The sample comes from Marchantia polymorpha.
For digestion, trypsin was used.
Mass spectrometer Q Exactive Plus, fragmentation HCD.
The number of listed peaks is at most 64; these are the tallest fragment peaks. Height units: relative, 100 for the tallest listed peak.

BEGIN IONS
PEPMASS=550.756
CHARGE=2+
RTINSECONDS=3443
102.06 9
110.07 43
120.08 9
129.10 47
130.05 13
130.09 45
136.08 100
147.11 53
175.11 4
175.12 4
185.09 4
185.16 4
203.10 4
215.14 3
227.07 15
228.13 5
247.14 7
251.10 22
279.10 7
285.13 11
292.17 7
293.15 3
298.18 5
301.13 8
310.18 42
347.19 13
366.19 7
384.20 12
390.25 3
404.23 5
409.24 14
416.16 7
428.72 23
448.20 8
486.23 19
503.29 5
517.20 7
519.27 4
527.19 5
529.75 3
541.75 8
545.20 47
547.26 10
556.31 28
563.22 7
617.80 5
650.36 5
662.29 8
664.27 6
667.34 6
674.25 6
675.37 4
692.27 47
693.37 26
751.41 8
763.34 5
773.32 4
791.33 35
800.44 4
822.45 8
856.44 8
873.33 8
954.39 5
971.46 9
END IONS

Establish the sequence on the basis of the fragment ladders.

For the precursor at m/z 550.756 in charge state 2+, the neutral mass is 1099.497 Da.

Start at 19.018 (water plus a proton) and follow the y series from the C-terminus:
y1 147.11: +128.09 = K
y2 310.18: +163.07 = Y
y3 409.24: +99.06 = V
y4 556.31: +147.07 = F
y5 693.37: +137.06 = H
y6 856.44: +163.07 = Y
y7 971.46: +115.02 = D
From the last y ion up to MH+: 129.04 = perhaps E

b fragments, read from the N-terminus, starting with one proton (1.007):
b1 130.05: +129.04 = perhaps E
b 545.20: +415.15 = residues not identified by this step
b 692.27: +147.07 = F
b 791.33: +99.06 = V
b 954.39: +163.06 = Y
MH+ - H2O - last b ion: 128.10 = K

Combined: (129.04 Da)DYHFVYK. These steps give only the mass of each gap.

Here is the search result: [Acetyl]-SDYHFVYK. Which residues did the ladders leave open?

129.04: [Acetyl]-S, 129.043 by calculation
Its calculated mass is 1099.497 Da, and the precursor gives 1099.497.

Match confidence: secure, 99%
Assignments: 102.06 a1; 110.07 imm H; 120.08 imm F; 129.10 y1-H2O; 130.05 b1; 130.09 y1-NH3; 136.08 imm Y; 147.11 y1; 227.07 b2-H2O; 247.14 int(FV); 285.13 int(HF); 292.17 y2-H2O; 293.15 y2-NH3; 301.13 int(YH); 310.18 y2; 347.19 y5++; 384.20 int(HFV); 409.24 y3; 416.16 int(DYH); 428.72 y6++; 448.20 int(YHF); 486.23 y7++; 517.20 a4; 527.19 b4-H2O; 541.75 precursor-H2O++; 545.20 b4; 547.26 int(YHFV); 556.31 y4; 563.22 int(DYHF); 664.27 a5; 674.25 b5-H2O; 692.27 b5; 693.37 y5; 763.34 a6; 773.32 b6-H2O; 791.33 b6; 856.44 y6; 954.39 b7; 971.46 y7
Probably mixed in: DYATFVGTAR (2+), giving 175.12 y1; 279.10 b2; 404.23 y4; 503.29 y5; 650.36 y6; 751.41 y7; 822.45 y8